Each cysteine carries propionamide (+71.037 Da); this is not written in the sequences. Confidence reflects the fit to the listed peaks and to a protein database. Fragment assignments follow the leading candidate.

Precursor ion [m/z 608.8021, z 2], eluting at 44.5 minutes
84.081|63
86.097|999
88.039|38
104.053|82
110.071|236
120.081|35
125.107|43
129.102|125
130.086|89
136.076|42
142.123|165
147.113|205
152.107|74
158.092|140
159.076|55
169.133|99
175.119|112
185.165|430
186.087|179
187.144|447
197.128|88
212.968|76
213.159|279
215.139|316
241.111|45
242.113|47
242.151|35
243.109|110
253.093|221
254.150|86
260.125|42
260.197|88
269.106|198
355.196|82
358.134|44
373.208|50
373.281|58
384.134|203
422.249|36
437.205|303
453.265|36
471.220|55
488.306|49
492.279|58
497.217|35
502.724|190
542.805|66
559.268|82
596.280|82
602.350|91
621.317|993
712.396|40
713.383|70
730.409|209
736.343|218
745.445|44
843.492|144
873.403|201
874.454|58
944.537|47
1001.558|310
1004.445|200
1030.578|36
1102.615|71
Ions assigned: 175.12: y(1) +R, 621.32: y(5), 736.34: y(6) +D, 873.40: y(7) +H, 437.21: y(7) 2+, 1004.45: y(8) +M, 502.72: y(8) 2+, 559.27: y(9) 2+ +I, 213.16: b(2) +VI, 596.28: b(5) +MHD, 158.09: y(1)-NH3, 185.17: a(2), 241.11: internal MH-CO, 253.09: internal HD, 269.11: internal MH, 384.13: internal MHD, 497.22: internal IMHD, 86.10: Imm-L/I, 88.04: Imm-D, 104.05: Imm-M, 110.07: Imm-H, 120.08: Imm-F
Interpretation: VIMHDPFAMR
How sure: 0.99
PTMs: none; Monoisotopic mass: 1215.5893 Da; Error: +0.3 ppm; Bonds covered: 6 of 9; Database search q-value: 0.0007; Precursor neutral mass: 1215.590 Da; Order taken from the database: P6-M9

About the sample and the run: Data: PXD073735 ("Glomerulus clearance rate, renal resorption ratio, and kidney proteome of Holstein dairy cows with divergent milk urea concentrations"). Derived from Bos taurus. Sample details: strain: German Holstein; material: kidney cortex and medulla; medium: total mixed ration, 15% crude protein. Digestion protease: trypsin. Spectra from Q Exactive HF.